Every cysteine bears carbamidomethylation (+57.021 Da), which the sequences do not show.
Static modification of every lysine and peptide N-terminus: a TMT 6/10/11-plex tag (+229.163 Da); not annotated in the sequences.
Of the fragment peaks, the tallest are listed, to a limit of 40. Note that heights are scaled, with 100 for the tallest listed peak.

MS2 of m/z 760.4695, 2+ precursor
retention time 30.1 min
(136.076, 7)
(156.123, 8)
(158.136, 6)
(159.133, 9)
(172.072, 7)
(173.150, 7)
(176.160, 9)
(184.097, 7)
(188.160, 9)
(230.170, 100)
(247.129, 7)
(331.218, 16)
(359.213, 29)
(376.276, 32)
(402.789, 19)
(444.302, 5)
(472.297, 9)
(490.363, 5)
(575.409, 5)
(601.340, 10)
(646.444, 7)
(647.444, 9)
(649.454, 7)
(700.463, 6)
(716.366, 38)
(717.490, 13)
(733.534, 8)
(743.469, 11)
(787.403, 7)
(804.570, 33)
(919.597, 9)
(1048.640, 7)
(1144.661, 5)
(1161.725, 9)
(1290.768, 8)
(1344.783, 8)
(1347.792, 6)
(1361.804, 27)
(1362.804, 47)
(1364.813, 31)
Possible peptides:
1) ELEDAKK (0.99)
Modifications: only the fixed ones
Chemical formula: C59[13C]12H121N12[15N]3O20
Theoretical neutral mass: 1518.9226 Da
Matched intensity: 53%
Backbone bonds with an ion: 6 of 6
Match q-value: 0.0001
Observed mass: 1518.924 Da
Residues the ladder does not order: none
Peak identities: 230.170 tag ion; 716.366 b4; 804.570 y3; 376.276 y1; 359.213 b1; 331.218 a1; 601.340 b3; 1161.725 y6; 472.297 b2; 919.597 y4; 733.534 y2; 787.403 b5; 1048.640 y5; 444.302 a2; 1144.661 b6

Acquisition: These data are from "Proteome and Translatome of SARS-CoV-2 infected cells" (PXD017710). The sample derives from Homo sapiens. The sample: run type: fraction series; material: cells; fraction: 3. Proteins were cut into peptides with trypsin. Acquisition details: instrument Q Exactive HF, fragmentation HCD.